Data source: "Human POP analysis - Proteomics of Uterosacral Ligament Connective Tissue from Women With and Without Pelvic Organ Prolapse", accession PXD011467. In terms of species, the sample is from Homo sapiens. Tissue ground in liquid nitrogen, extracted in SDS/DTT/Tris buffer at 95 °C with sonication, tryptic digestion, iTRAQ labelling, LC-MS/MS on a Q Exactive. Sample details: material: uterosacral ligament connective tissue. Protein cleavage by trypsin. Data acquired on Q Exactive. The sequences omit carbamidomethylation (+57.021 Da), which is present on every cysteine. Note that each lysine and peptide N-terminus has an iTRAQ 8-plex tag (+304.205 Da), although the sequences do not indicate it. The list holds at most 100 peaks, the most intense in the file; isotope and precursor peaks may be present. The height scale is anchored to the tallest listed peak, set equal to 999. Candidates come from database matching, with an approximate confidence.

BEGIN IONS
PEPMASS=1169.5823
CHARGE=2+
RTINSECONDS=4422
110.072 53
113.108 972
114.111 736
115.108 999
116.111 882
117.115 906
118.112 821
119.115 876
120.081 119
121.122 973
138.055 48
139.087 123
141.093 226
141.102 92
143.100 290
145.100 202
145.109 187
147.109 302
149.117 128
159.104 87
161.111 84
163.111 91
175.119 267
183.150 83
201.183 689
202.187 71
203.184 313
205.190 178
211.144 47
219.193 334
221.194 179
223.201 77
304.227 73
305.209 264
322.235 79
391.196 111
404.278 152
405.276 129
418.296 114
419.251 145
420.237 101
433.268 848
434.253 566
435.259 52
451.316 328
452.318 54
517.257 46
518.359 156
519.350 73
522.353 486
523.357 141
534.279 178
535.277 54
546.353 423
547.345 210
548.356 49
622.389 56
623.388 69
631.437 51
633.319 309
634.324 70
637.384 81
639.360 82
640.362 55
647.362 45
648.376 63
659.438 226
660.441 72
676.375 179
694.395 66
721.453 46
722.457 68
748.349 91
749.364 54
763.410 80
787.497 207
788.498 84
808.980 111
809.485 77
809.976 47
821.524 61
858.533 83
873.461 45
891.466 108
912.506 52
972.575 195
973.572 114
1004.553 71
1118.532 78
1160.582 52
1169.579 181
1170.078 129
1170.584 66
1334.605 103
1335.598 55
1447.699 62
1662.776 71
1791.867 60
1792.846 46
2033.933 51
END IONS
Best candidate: ELESQISELQEDLESER 99%
Share of listed intensity explained: 51% | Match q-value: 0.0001 | From protein: Myosin-9 (MYH9, P35579) | Protein positions: 1108-1124 | Residues whose order the peaks leave open: S7-E8, L9-E11, L13-E14, S15-E16
Marked peaks:
113.108 → reporter
114.111 → reporter
115.108 → reporter
116.111 → reporter
117.115 → reporter
118.112 → reporter
119.115 → reporter
121.122 → reporter
175.119 → y1
391.196 → y3
434.253 → b1
435.259 → b1 13C
519.350 → a2
547.345 → b2
633.319 → y5
634.324 → y5 13C
648.376 → a3
676.375 → b3
748.349 → y6
763.410 → b4
873.461 → b5-H2O
891.466 → b5
1004.553 → b6
1118.532 → y9
1160.582 → p-H2O^2
1169.579 → p^2
1170.078 → p^2 13C
1170.584 → p^2 13C2
1334.605 → y11
1335.598 → y11 13C
1447.699 → y12
1662.776 → y14